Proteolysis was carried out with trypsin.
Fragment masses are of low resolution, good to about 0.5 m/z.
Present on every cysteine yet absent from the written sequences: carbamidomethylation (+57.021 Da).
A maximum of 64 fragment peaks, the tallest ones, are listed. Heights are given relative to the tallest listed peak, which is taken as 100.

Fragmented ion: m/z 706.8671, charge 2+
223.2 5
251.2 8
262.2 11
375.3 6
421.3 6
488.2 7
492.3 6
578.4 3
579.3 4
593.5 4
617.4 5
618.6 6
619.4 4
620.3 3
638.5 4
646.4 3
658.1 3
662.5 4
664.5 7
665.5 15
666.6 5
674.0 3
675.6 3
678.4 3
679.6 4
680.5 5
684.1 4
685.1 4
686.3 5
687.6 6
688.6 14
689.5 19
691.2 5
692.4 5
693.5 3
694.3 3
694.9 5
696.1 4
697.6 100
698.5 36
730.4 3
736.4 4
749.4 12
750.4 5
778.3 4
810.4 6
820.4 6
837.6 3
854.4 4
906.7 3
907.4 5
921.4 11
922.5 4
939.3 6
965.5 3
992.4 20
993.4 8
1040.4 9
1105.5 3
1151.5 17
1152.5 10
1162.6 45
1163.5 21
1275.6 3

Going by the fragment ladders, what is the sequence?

Neutral precursor mass: 1411.720 Da, from m/z 706.8671 at charge 2+.

In the y series, reading runs from the C-terminus and begins at water plus a proton (19.018):
y2 262.2: +243.2 = possibly D + K/Q, or E + N, or G + W, or R + S (order not shown)
y? 579.3: +317.1 = possibly M + W (order not shown)
y? 692.4: +113.1 = L/I
y? 749.4: +57.0 = G
y? 820.4: +71.0 = A
y? 921.4: +101.0 = T
y? 992.4: +71.0 = A
y? 1105.5: +113.1 = L/I
y? 1162.6: +57.1 = G
y? 1275.6: +113.0 = L/I
Subtract the last y ion from the whole peptide (MH+): 137.1 = H

b series | from N-terminus | start H+ (1.007):
b2 251.2: +250.2 = possibly H + L/I, or S + Y (order not shown)
b4 421.3: +170.1 = possibly A + V, or G + L/I (order not shown)
b5 492.3: +71.0 = A
b6 593.5: +101.2 = T
b7 664.5: +71.0 = A
b? 965.5: +301.0 = possibly D + W (order not shown)
b? 1151.5: +186.0 = possibly W, or A + D, or E + G, or S + V (order not shown)
End of the b ladder to MH+ - H2O: 243.2 = possibly D + K/Q, or E + N, or G + W, or R + S (order not shown)

Across the two ladders, b 965.5 to the complement of y 579.3: 131.1 = M

Putting the steps together: HLGLATAGLM<186.0><243.2>. This is not a full sequence. I and L are not distinguished.

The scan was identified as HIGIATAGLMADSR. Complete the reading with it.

- AD: calculated 186.064, observed 186.0
- SR: calculated 243.133, observed 243.2
The peptide's calculated mass is 1411.724 Da.

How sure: 99%
Ions assigned:
* 223.2 = a2
* 251.2 = b2
* 262.2 = y2
* 375.3 = y7++
* 421.3 = b4
* 492.3 = b5
* 579.3 = y5
* 593.5 = b6
* 638.5 = y13++
* 646.4 = b7-H2O
* 664.5 = b7
* 692.4 = y6
* 697.6 = precursor-H2O++
* 749.4 = y7
* 750.4 = y7 isotope
* 820.4 = y8
* 921.4 = y9
* 922.5 = y9 isotope
* 965.5 = b10
* 992.4 = y10
* 993.4 = y10 isotope
* 1105.5 = y11
* 1151.5 = b12
* 1152.5 = b12 isotope
* 1162.6 = y12
* 1163.5 = y12 isotope
* 1275.6 = y13